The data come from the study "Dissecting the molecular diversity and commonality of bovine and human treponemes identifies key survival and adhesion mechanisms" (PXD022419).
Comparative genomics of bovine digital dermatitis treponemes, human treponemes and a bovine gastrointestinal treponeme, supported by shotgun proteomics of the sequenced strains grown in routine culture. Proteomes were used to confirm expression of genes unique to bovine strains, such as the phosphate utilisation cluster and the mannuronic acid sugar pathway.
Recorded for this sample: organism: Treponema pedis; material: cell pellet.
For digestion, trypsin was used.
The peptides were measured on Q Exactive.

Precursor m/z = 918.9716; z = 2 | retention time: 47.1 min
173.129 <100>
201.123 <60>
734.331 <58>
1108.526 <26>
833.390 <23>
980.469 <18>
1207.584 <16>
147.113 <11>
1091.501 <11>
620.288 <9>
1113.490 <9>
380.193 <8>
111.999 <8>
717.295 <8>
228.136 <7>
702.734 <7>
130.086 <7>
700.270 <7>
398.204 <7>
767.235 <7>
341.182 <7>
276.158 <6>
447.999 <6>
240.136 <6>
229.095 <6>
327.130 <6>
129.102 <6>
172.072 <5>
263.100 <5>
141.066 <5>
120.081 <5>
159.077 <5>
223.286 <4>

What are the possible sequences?
* SIIGTGTVQFVNNTEEK - 99%

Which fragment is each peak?
120.081 → immonium F
129.102 → y1-H2O
130.086 → y1-NH3
141.066 → internal GT-H2O
147.113 → y1
159.077 → internal GT
173.129 → a2
201.123 → b2
228.136 → internal VQ
229.095 → internal NN
276.158 → y2
620.288 → y5
734.331 → y6
980.469 → y8
1091.501 → y9-NH3
1108.526 → y9
1207.584 → y10

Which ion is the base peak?
The signal at m/z 173.129 corresponds to a2, namely the first 2 residues (SI), charge 1+, minus CO.

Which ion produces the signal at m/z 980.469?
The m/z 980.469 peak is y8, meaning the last 8 residues (FVNNTEEK), charge 1+.

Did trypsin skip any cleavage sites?
Count: 0.